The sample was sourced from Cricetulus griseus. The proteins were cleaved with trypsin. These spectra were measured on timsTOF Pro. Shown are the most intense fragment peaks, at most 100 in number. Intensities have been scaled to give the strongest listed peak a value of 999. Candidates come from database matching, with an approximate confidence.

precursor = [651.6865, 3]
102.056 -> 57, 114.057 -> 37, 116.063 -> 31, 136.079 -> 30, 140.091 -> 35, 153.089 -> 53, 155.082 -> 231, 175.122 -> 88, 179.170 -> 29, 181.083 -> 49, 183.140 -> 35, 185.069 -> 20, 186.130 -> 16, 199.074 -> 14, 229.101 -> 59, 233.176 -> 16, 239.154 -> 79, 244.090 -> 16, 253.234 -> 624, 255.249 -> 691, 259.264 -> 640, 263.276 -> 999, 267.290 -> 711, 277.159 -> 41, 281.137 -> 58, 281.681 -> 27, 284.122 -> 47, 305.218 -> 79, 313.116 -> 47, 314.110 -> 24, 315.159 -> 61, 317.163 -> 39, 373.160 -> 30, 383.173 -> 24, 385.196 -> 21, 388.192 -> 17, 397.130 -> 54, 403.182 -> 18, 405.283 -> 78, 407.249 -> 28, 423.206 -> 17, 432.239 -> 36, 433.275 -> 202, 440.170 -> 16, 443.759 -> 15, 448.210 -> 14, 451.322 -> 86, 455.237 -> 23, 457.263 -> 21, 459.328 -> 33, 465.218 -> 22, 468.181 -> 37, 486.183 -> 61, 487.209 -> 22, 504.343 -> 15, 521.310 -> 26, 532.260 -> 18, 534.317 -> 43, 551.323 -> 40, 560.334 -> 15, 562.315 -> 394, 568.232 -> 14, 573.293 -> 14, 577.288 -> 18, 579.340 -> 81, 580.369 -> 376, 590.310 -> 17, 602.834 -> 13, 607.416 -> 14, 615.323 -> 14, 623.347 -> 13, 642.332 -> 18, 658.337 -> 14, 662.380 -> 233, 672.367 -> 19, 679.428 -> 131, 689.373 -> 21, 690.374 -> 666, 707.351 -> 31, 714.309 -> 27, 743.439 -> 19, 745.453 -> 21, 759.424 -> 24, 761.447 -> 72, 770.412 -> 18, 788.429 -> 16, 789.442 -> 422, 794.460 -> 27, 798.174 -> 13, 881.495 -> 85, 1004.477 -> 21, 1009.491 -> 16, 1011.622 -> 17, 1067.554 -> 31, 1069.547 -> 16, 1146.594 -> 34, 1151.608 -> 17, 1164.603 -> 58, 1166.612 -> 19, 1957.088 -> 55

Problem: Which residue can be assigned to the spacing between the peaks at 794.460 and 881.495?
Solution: Observed 87.035, residue mass 87.032, matched to serine (S).

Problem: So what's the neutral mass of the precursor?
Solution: The neutral mass is 1952.038 Da, from (m/z − 1.00728) × 3.

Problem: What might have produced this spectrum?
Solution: (tmtpro)-QEQVPGESDVEK(tmtpro)
Match probability: 99%

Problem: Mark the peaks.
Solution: E immonium 102.06, y2-H2O^2 281.68, internal PGE 284.12, a1 405.28, y5-H2O^2 432.24, b1 433.28, y1 451.32, internal PGESD 486.18, a2 534.32, b2 562.32, y2 580.37, y9-H2O^2 623.35, a3 662.38, b3-H2O 672.37, y3 679.43, b3 690.37, a4 761.45, b4 789.44, y4 794.46, y5 881.50, y7 1067.55, y8-H2O 1146.59, y8 1164.60

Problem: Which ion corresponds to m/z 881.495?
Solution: m/z 881.495 represents y5, namely the last 5 residues (SDVEK), charge 1+.

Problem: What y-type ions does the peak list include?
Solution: y1, y2, y3, y4, y5, y7 and y8.

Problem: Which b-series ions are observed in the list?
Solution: b1, b2, b3 and b4.

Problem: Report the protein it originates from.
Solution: Opioid growth factor receptor (Ogfr, A0A8C2MI17), residues 375 to 386 (shared; other genes: 2).